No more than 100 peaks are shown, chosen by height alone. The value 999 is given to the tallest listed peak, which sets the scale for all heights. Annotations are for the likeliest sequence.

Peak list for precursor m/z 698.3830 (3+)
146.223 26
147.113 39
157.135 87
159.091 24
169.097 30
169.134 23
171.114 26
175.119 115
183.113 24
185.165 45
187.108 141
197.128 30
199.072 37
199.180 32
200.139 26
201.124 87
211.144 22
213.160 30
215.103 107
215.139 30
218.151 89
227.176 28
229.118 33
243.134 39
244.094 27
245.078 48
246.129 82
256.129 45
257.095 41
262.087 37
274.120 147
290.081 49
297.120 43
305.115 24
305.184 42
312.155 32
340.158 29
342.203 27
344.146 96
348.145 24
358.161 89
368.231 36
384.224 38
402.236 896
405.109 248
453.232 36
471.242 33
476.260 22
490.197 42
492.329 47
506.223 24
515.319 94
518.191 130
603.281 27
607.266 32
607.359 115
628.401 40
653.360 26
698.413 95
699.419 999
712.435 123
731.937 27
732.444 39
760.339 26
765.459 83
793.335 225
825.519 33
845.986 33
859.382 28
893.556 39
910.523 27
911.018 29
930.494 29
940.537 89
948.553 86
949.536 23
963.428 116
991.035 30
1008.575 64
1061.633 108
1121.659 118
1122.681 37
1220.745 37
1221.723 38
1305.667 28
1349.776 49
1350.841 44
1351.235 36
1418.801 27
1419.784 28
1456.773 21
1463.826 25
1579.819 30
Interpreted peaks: y4 = 402.236 | int. C[Carbamidomethyl]ED = 405.109 | b2 = 274.120 | b4 = 518.191 | y10 = 1121.659 | y5 = 515.319 | y2 = 218.151 | int. EDI = 358.161 | y2-NH3 = 201.124 | y7 = 765.459 | a2 = 246.129 | y9 = 1008.575 | y12 = 1349.776 | int. KHLI = 492.329 | int. PSA = 256.129 | a4 = 490.197 | y3 = 305.184 | y6 = 628.401 | y8 = 893.556 | y1 = 147.113 | y13++ iso1 = 732.444 | y4-H2O = 384.224 | y11 = 1220.745 | int. EDIL = 471.242 | y15++ = 845.986 | y16++ iso1 = 911.018 | int. DIL = 342.203 | y13++ = 731.937 | y16++ = 910.523 | y2-H2O = 200.139
Candidates, best first:
  IC[Carbamidomethyl]EDILEVLDKHLIPSAK (confidence 99%)
PTMs: carbamidomethylation on C2; Elemental formula: C93H157N23O29S; Mass error: +1.6 ppm; Share of listed intensity explained: 41%; Neutral mass: 2092.127 Da

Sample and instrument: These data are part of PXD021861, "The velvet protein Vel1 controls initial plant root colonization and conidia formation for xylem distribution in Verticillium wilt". Organism(s): Verticillium dahliae JR2. Sample conditions: strain: JR2; material: mycelium; medium: potato dextrose medium; time: 72 h growth; extract: GFP-Trap affinity pull-down. Protease: trypsin. The peptides were measured on Q Exactive HF. Multiply charged fragments may be listed at their singly charged m/z, since the data were charge-deconvoluted.